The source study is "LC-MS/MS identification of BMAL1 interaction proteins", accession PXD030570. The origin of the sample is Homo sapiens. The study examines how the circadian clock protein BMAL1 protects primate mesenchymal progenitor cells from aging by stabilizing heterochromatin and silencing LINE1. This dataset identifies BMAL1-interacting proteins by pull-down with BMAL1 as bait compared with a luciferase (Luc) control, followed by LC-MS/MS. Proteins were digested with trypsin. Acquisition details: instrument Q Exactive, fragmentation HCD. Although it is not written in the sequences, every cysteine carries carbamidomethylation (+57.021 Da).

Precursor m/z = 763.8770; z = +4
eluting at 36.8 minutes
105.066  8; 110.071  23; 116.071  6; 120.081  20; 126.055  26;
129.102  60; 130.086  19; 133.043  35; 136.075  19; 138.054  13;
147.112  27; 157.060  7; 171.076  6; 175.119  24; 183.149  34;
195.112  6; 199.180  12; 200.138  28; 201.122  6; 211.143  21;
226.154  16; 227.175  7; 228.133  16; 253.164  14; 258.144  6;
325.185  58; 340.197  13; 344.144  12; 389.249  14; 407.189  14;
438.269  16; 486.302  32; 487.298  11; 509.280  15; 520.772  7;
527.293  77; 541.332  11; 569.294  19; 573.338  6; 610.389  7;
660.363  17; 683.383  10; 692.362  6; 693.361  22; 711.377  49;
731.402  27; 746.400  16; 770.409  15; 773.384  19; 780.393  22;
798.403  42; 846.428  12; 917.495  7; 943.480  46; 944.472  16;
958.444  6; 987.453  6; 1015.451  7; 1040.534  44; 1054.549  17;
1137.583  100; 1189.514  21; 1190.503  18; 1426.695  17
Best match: [+26.0157]-IRGSSPSSCGSSPLNITSTPPPDASSPGGKK
Assignment confidence: good
Precursor mass error: -4.7 ppm; Explained intensity: 73%; Neutral mass: 3051.479 Da; Residues whose order the peaks leave open: I1-S5, P6-S7, P13-N15, T17-T19, G28-K30
Fragment matches:
- 147.112: y1
- 389.249: y4
- 486.302: y5
- 573.338: y6
- 660.363: y7
- 731.402: y8
- 846.428: y9
- 943.480: y10
- 1040.534: y11
- 520.772: y11(2+)
- 1137.583: y12
- 569.294: y12(2+)
- 1426.695: y15
- 770.409: y16(2+)
- 527.293: b5
- 711.377: b7
- 798.403: b8
- 958.444: b9
- 1015.451: b10
- 1189.514: b12
- 129.102: y1-H2O
- 130.086: y1-NH3
- 509.280: b5-H2O
- 693.361: b7-H2O
- 780.393: b8-H2O
- 683.383: a7
- 183.149: int. PL-CO
- 195.112: int. PP
- 200.138: int. LN-CO
- 211.143: int. PL
- 228.133: int. LN
- 325.185: int. PLN
- 340.197: int. PGGK
- 407.189: int. PPPD
- 438.269: int. PLNI
- 133.043: imm(C(cam))